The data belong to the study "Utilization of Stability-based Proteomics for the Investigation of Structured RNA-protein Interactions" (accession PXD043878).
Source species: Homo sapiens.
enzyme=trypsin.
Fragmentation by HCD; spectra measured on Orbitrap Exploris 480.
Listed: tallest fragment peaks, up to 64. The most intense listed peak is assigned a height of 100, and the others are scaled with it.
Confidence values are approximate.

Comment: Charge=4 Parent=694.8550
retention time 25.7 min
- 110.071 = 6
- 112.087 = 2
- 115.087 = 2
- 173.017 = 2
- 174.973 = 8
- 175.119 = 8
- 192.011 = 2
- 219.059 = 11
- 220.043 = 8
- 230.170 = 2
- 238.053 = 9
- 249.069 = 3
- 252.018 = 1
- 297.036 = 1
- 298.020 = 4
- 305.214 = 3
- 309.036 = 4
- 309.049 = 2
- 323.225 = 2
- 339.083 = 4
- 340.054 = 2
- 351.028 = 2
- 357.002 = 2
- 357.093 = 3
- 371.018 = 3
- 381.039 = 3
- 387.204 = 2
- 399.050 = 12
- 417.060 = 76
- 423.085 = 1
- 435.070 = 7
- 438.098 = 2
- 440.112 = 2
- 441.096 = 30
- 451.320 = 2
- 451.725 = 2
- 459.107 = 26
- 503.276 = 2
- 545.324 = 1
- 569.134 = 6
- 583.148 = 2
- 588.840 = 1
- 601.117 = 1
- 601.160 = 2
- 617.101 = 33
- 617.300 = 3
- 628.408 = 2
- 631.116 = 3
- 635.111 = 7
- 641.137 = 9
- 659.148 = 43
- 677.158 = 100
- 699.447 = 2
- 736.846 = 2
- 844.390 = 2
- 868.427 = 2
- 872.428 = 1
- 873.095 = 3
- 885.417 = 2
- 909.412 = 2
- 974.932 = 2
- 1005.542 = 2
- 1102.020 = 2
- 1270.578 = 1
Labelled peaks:
175.119,y_1 +R
617.300,y_5
387.204,y_6^2+ +R
451.725,y_7^2+ +E
736.846,y_12^2+
844.390,y_14^2+ +SQ
1102.020,y_19^2+
323.225,b_3^2+ +[TMTpro]-LRA
545.324,b_7^2+
588.840,b_8^2+ +S
885.417,y_7-NH3
1270.578,y_10-NH3
628.408,b_3-NH3
699.447,b_4-NH3
112.087,immonium R-NH3
305.214,intact tag
Proposed peptide: [TMTpro]-LRAALMESQGQQQEERGQQER
P(correct): 0.90
Runners-up: -
Formula: C106[13C]7H191N37[15N]2O40S | Monoisotopic mass: 2775.4007 Da | Error: -3.5 ppm | Intensity explained: 7% | Bond coverage: 9 of 20 | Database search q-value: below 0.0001 | Order not shown by the fragments: L1-R2, A4-E7, G10-E14, G17-E20